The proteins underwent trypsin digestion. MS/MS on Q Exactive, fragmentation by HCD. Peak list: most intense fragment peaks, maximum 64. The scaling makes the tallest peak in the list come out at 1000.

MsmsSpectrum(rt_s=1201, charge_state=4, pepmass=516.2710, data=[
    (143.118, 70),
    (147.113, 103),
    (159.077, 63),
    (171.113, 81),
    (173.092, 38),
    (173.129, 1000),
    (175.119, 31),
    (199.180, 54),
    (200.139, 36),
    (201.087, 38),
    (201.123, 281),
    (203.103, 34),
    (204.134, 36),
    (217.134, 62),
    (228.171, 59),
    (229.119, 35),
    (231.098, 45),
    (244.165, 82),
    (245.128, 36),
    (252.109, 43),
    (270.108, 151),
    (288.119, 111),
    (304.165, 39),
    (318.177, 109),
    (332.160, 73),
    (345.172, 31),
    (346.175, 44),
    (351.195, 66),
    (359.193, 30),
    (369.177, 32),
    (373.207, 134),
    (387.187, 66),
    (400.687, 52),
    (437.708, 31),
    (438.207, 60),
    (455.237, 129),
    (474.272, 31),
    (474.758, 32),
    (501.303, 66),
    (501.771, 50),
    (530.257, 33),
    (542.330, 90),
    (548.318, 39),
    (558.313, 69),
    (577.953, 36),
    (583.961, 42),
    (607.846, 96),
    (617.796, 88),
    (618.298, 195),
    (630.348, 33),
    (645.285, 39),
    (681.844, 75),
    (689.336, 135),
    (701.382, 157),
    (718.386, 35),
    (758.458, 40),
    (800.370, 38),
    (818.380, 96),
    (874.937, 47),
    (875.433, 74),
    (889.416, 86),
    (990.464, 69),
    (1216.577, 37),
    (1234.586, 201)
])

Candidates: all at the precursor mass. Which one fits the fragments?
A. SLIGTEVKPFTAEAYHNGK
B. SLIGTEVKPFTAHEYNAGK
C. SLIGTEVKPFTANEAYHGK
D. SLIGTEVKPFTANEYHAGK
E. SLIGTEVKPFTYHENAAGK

A, i.e. SLIGTEVKPFTAEAYHNGK. Matches (b and y ions) = 15 for A, 10 for B, 10 for C, 10 for D and 9 for E.

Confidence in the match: confident
Fragment ions: {"y1+": 147.113, "y2+": 204.134, "y3+": 318.177, "y4+": 455.237, "y5+": 618.298, "y6+": 689.336, "y6++": 345.172, "y7+": 818.380, "y8+": 889.416, "y9+": 990.464, "y11+": 1234.586, "y11++": 617.796, "y12++": 681.844, "y16++": 874.937, "b2+": 201.123, "y4-NH3+": 438.207, "y7-H2O+": 800.370, "y7-H2O++": 400.687, "y11-H2O+": 1216.577, "a2+": 173.129, "internal IG-CO": 143.118, "internal GT": 159.077, "internal IG": 171.113, "internal TA": 173.092, "internal AE": 201.087, "internal TE-CO": 203.103, "internal PF-CO": 217.134, "internal VK": 228.171, "internal EV": 229.119, "internal TE": 231.098, "internal PF": 245.128, "internal HN": 252.109, "internal GTE-H2O": 270.108, "internal GTE": 288.119, "internal PFT": 346.175, "internal GTEV": 387.187, "internal KPFT": 474.272, "y16++ M+1": 875.433}